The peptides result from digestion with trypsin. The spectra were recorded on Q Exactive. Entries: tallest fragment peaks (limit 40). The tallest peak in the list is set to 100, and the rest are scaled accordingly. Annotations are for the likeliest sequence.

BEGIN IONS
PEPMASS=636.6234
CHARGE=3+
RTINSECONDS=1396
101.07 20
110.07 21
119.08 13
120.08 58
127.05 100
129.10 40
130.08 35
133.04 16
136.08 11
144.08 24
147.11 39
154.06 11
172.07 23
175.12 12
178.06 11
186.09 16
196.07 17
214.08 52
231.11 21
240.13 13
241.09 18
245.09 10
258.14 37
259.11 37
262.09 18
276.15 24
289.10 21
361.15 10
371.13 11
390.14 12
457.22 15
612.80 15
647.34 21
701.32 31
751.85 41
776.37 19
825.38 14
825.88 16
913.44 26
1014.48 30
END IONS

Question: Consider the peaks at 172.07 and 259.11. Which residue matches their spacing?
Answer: The gap amounts to 87.04; the matching residue is serine (S) at residue mass 87.03.

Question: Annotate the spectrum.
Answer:
m/z 147.11: y1 +K
m/z 276.15: y2 +E
m/z 647.34: y6
m/z 776.37: y7 +E
m/z 913.44: y8 +H
m/z 457.22: y8^2
m/z 1014.48: y9 +T
m/z 701.32: y12^2 +C(+57.02)QV
m/z 751.85: y13^2 +T
m/z 825.38: y14^2 +F
m/z 172.07: b1 +(+57.02)-N
m/z 259.11: b2 +S
m/z 129.10: y1-H2O
m/z 258.14: y2-H2O
m/z 612.80: y11-NH3^2
m/z 241.09: b2-H2O
m/z 144.08: a1
m/z 231.11: a2
m/z 262.09: TC(+57.02) internal
m/z 289.10: C(+57.02)Q internal
m/z 390.14: TC(+57.02)Q internal
m/z 101.07: immonium Q
m/z 110.07: immonium H
m/z 120.08: immonium F
m/z 133.04: immonium C(cam)
m/z 825.88: y14^2 isotope

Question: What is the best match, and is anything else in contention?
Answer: (+57.02)-NSFTC(+57.02)QVTHEGNTVEK [0.85]

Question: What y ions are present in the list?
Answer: y1, y2, y6, y7, y8, y9, y12, y13 and y14.